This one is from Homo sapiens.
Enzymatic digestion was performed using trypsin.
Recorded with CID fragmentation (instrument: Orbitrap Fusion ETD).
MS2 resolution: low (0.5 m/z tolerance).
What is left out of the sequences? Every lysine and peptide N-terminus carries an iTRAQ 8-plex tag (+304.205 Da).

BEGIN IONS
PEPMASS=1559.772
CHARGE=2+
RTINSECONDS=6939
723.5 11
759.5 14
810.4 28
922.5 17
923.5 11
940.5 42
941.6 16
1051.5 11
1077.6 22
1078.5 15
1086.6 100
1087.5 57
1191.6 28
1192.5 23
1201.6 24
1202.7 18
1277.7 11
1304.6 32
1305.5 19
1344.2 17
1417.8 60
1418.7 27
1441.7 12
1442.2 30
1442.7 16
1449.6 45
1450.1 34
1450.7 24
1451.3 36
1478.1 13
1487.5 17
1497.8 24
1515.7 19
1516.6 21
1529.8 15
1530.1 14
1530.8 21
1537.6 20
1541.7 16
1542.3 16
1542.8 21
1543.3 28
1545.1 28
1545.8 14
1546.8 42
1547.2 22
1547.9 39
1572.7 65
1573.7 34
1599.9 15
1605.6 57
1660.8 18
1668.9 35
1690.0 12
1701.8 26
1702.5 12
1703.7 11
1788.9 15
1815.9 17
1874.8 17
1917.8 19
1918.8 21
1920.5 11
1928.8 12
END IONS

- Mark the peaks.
  723.5: y5, 810.4: y6, 922.5: b5-H2O, 923.5: b5-H2O iso1, 940.5: b5, 941.6: b5 iso1, 1077.6: b6, 1078.5: b6 iso1, 1086.6: y8, 1087.5: y8 iso1, 1191.6: b7, 1192.5: b7 iso1, 1201.6: y9, 1202.7: y9 iso1, 1304.6: b8, 1305.5: b8 iso1, 1417.8: b9, 1418.7: b9 iso1, 1441.7: y11-NH3, 1515.7: y12, 1516.6: y12 iso1, 1529.8: b10-NH3, 1546.8: b10, 1572.7: y13, 1573.7: y13 iso1, 1660.8: b12, 1701.8: y14, 1788.9: b13, 1917.8: b14, 1918.8: b14 iso1

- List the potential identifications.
  EIETYHNLLEGGQEDFESSGAGK
Certainty: 99%